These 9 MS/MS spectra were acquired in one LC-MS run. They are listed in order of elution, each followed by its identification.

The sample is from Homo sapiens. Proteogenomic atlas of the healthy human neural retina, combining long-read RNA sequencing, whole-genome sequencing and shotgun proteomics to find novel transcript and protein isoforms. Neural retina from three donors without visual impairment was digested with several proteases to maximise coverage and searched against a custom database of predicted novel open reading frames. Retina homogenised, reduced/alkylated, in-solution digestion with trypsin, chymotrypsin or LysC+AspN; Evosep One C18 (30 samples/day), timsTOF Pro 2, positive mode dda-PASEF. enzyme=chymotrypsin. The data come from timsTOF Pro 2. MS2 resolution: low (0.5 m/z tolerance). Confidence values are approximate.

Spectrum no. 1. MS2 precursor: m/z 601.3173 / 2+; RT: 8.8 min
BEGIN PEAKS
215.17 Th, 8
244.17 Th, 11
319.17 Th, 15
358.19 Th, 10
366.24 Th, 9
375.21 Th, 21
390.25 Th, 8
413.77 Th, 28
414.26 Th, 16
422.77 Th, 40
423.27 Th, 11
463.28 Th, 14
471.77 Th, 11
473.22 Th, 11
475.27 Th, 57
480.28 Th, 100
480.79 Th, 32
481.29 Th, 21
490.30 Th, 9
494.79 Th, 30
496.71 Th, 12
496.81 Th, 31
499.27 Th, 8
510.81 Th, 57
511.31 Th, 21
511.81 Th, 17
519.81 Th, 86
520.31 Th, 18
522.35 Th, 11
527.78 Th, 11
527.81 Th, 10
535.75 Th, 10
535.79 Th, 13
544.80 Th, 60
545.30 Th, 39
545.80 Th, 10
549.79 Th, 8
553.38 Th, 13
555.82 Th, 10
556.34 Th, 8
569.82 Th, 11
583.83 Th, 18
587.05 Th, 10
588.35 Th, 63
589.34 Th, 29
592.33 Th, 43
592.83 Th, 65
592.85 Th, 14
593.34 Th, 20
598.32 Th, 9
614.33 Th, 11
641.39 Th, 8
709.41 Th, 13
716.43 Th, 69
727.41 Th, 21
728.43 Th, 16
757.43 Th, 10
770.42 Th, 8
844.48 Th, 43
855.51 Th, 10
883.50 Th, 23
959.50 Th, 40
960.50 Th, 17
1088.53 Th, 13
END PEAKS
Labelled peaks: 215.17 (a2), 319.17 (y2), 358.19 (b3), 422.77 (y6^2), 475.27 (y3), 480.28 (y7^2), 510.81 (b8^2), 544.80 (y8^2), 588.35 (y4), 589.34 (y4+i), 592.33 (parent-H2O^2), 614.33 (b5), 709.41 (b6-H2O), 716.43 (y5), 727.41 (b6), 844.48 (y6), 855.51 (a7), 883.50 (b7), 959.50 (y7), 960.50 (y7+i), 1088.53 (y8)
Assignment: LEDQKIRHY
P(correct): 99%

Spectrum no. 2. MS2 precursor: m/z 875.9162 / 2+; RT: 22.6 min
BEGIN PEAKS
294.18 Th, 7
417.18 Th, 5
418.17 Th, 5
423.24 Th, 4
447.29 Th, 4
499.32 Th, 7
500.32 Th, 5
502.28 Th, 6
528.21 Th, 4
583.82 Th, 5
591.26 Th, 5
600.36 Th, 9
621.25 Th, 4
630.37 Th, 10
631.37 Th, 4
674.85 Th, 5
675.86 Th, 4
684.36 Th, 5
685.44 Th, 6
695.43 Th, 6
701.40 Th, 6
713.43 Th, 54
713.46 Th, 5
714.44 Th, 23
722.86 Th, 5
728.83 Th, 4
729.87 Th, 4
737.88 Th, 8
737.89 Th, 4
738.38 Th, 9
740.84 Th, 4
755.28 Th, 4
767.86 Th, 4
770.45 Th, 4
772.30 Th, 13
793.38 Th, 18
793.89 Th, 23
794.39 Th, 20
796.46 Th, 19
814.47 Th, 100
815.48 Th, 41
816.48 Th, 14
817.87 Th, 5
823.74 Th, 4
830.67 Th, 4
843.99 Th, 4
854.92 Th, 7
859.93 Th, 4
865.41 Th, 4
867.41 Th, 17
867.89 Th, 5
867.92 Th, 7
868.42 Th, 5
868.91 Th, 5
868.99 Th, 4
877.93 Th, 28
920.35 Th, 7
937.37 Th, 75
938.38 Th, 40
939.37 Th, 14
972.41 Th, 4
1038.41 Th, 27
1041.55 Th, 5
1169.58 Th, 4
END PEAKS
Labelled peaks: 294.18 (y2), 499.32 (b5), 600.36 (b6), 685.44 (a7), 695.43 (b7-H2O), 713.43 (b7), 793.38 (b14^2), 796.46 (b8-H2O), 814.47 (b8), 815.48 (b8+i), 920.35 (y7-NH3), 937.37 (y7), 938.38 (y7+i), 1038.41 (y8), 1169.58 (b11)
Assignment: IAKADTLTPEEC(cam)QQF
P(correct): 99%

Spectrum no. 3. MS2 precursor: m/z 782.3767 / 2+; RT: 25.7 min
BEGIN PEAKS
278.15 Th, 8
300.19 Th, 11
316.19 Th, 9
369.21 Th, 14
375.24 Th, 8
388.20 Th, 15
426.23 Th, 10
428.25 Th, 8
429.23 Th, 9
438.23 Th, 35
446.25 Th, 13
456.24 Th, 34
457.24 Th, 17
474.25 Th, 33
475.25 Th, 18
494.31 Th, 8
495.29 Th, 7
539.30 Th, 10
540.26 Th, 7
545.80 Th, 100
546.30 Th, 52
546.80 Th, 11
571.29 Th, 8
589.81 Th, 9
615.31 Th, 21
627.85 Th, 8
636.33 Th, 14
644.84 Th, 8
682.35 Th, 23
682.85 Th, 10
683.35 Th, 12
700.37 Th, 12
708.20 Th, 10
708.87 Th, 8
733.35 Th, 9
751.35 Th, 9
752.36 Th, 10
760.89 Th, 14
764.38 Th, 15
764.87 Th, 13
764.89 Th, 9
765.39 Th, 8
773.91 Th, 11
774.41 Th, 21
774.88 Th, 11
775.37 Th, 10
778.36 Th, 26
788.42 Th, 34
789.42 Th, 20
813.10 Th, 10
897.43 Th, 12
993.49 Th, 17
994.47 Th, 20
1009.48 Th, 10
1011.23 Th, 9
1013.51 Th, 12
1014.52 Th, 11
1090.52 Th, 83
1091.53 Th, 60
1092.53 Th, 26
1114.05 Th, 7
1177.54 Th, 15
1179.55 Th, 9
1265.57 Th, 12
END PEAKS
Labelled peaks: 300.19 (b3), 369.21 (b4-H2O), 446.25 (a5), 456.24 (b5-H2O), 474.25 (b5), 545.80 (y10^2), 571.29 (b6), 682.35 (y13^2), 993.49 (y9), 1090.52 (y10), 1091.53 (y10+i), 1177.54 (y11)
Assignment: EAVSSPPPADLC(cam)HAL
P(correct): 90%

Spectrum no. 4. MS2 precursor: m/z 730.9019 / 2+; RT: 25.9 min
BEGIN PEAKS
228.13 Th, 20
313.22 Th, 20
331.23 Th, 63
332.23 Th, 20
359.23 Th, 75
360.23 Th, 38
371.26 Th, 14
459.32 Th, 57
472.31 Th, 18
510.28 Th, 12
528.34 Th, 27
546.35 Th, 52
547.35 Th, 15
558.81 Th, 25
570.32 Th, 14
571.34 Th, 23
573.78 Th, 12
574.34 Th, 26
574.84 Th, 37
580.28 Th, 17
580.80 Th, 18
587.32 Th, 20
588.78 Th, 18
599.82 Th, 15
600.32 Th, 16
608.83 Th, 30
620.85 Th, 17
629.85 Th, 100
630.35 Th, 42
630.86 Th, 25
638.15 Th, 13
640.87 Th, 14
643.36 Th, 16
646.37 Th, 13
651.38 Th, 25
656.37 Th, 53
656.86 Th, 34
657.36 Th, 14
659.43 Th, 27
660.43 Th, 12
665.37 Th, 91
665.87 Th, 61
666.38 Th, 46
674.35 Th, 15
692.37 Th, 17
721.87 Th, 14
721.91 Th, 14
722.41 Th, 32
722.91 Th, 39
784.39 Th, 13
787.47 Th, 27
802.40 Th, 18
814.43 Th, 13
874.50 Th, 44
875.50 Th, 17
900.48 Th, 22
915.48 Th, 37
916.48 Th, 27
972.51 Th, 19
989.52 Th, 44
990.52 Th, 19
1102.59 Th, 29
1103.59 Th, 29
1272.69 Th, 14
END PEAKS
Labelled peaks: 228.13 (b3-H2O), 313.22 (y3-H2O), 331.23 (y3), 359.23 (b4), 459.32 (y4), 472.31 (b5), 528.34 (y5-H2O), 546.35 (y5), 547.35 (y5+i), 587.32 (b6), 629.85 (b12^2), 646.37 (a7), 656.37 (b7-H2O), 659.43 (y6), 660.43 (y6+i), 665.37 (b13^2), 674.35 (b7), 721.87 (parent-H2O^2), 784.39 (b8-H2O), 787.47 (y7), 802.40 (b8), 874.50 (y8), 875.50 (y8+i), 915.48 (b9), 916.48 (b9+i), 972.51 (y9-NH3), 989.52 (y9), 990.52 (y9+i), 1102.59 (y10), 1272.69 (y12)
Assignment: TSGIIDSQISKQAL
P(correct): 99%

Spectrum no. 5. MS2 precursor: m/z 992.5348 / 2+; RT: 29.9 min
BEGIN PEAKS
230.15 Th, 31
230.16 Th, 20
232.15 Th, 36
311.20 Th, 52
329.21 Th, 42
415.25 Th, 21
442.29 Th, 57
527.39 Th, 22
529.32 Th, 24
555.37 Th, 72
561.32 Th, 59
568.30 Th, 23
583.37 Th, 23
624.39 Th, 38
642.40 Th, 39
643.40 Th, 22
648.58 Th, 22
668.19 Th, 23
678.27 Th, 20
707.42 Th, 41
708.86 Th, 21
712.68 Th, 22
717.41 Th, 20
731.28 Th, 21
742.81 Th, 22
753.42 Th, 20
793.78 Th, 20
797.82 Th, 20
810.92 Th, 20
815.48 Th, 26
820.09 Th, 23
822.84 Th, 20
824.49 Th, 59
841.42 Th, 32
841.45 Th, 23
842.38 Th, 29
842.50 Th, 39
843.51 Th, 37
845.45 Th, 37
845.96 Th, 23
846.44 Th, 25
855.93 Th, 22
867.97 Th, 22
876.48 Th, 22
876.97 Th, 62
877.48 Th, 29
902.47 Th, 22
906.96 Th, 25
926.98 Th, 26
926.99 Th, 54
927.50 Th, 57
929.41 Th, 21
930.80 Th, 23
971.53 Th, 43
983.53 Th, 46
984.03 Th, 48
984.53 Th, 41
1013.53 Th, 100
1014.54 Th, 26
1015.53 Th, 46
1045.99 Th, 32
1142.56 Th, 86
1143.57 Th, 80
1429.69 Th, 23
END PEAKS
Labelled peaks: 311.20 (b3-H2O), 329.21 (b3), 415.25 (y4-H2O), 442.29 (b4), 527.39 (a5), 555.37 (b5), 561.32 (y5), 624.39 (b6-H2O), 642.40 (b6), 717.41 (y6), 824.49 (b8-H2O), 842.50 (b8), 845.45 (y7), 876.48 (b16^2), 926.98 (b17^2 or y17-H2O^2), 971.53 (b9), 984.03 (parent-H2O^2), 1013.53 (y9), 1014.54 (y9+i), 1142.56 (y10), 1429.69 (y13)
Assignment: IQSIISTVEPAQRQEATL
P(correct): 99%

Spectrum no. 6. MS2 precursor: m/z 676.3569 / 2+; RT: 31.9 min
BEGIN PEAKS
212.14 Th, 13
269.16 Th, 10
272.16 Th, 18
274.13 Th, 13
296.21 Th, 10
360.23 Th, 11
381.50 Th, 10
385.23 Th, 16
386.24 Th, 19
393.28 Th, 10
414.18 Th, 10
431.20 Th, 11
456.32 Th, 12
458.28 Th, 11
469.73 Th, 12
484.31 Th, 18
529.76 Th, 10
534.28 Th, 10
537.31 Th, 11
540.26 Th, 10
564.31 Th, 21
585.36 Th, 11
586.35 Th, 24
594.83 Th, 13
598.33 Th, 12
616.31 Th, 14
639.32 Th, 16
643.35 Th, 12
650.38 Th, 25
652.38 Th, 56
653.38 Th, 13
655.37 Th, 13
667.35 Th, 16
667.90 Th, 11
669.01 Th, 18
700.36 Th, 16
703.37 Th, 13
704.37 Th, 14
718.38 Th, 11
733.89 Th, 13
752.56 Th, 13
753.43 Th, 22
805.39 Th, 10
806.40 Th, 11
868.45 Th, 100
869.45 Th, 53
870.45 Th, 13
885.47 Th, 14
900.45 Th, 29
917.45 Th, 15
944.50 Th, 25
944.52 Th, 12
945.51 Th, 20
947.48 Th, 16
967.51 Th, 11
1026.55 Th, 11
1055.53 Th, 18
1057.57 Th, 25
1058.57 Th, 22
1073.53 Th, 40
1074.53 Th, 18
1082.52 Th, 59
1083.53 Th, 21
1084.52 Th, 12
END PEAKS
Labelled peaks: 385.23 (b4), 456.32 (a5), 484.31 (b5), 598.33 (y11^2), 652.38 (y6), 653.38 (y6+i), 667.35 (parent-H2O^2), 700.36 (b7), 753.43 (y7), 868.45 (y8), 869.45 (y8+i), 885.47 (b9), 967.51 (y9), 1055.53 (b11-H2O), 1073.53 (b11), 1074.53 (b11+i), 1082.52 (y10), 1083.53 (y10+i)
Assignment: GVIDVDTGKSTLF
P(correct): 99%

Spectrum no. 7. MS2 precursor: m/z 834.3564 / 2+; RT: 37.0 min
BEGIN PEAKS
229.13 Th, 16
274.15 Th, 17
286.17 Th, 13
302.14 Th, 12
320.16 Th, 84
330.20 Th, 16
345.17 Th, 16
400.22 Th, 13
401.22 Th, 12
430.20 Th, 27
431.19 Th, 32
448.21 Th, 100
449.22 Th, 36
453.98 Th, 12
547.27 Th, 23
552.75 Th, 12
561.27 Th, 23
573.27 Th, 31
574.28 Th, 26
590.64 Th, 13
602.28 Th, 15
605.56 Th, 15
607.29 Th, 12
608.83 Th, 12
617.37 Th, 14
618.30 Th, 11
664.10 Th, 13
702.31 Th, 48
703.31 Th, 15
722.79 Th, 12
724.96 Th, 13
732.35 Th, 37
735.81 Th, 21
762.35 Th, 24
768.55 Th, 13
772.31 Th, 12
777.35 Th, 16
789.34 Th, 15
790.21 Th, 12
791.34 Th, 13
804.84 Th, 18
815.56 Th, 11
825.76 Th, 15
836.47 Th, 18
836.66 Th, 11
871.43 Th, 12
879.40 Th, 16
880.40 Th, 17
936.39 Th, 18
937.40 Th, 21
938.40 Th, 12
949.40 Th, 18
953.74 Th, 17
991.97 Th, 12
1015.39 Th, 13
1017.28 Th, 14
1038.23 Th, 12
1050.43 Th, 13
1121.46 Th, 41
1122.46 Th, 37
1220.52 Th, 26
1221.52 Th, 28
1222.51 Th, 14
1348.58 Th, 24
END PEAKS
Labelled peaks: 229.13 (b2), 302.14 (a3 or y2-H2O), 320.16 (y2), 330.20 (b3), 430.20 (y3-H2O), 431.19 (y3-NH3), 448.21 (y3), 449.22 (y3+i), 547.27 (y4), 573.27 (b5), 618.30 (y5), 702.31 (b6), 703.31 (b6+i), 732.35 (y6), 772.31 (b7-NH3), 789.34 (b7), 879.40 (y7), 936.39 (b8), 949.40 (y8-NH3), 1050.43 (b9), 1121.46 (b10), 1122.46 (b10+i), 1220.52 (b11), 1348.58 (b12)
Assignment: DITNEESFNAVQDW
P(correct): 99%

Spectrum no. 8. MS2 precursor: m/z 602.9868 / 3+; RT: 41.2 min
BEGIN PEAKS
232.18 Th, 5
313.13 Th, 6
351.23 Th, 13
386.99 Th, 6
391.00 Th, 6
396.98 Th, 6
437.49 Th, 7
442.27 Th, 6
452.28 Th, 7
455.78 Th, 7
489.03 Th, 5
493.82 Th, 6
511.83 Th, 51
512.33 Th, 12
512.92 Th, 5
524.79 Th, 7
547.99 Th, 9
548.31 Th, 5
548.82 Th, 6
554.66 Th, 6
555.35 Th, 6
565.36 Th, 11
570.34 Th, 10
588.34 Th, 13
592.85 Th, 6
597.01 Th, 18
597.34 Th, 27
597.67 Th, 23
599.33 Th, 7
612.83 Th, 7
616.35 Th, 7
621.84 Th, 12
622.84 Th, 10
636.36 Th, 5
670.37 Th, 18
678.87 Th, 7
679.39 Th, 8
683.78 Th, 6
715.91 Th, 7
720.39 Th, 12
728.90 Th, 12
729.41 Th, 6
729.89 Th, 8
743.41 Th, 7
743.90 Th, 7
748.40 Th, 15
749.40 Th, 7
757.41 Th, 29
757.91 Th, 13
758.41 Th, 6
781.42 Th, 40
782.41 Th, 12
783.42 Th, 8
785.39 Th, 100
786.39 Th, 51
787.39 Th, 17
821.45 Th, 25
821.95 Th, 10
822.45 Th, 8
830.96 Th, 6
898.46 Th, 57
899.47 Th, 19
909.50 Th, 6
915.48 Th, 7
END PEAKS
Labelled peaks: 351.23 (y3), 442.27 (b4), 452.28 (y4), 511.83 (y9^2), 555.35 (b5), 565.36 (y5), 597.34 (parent-H2O^3), 621.84 (b11^2), 670.37 (b6), 728.90 (b13^2), 748.40 (b14-H2O^2), 757.41 (b14^2 or a7), 781.42 (y7), 782.41 (y7+i), 785.39 (b7), 786.39 (b7+i), 821.45 (b15^2), 898.46 (b8), 899.47 (b8+i), 909.50 (y8)
Assignment: GRDLLDDLKSELTGKF
P(correct): 99%

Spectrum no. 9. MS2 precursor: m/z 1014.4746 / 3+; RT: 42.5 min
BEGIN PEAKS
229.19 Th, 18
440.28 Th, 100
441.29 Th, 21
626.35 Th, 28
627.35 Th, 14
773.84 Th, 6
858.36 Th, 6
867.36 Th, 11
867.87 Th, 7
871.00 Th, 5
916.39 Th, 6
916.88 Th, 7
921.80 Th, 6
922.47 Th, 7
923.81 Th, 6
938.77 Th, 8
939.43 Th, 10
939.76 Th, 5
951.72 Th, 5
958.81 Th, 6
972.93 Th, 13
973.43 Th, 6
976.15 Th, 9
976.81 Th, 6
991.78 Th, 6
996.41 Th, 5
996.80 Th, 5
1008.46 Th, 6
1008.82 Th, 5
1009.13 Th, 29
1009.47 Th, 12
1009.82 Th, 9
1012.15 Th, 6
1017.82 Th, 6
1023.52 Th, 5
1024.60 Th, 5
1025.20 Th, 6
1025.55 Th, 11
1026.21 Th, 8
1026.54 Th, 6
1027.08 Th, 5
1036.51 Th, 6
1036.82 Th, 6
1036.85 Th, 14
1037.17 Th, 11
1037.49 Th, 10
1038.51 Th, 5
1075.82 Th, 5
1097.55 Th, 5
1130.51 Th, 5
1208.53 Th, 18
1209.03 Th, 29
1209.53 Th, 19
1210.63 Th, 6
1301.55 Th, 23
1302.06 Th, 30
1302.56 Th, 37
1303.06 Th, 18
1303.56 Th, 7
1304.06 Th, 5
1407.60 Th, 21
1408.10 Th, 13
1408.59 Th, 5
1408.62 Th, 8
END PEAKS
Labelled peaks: 229.19 (y2), 440.28 (y4), 441.29 (y4+i), 626.35 (y5), 627.35 (y5+i), 773.84 (b14^2), 916.39 (b17^2), 972.93 (b18^2), 1036.85 (b19^2), 1097.55 (y9), 1209.03 (b22^2), 1302.06 (b23^2), 1407.60 (b25^2)
Assignment: TWFTDHSDAGADELGEVIKDDIWPNPL
P(correct): 90%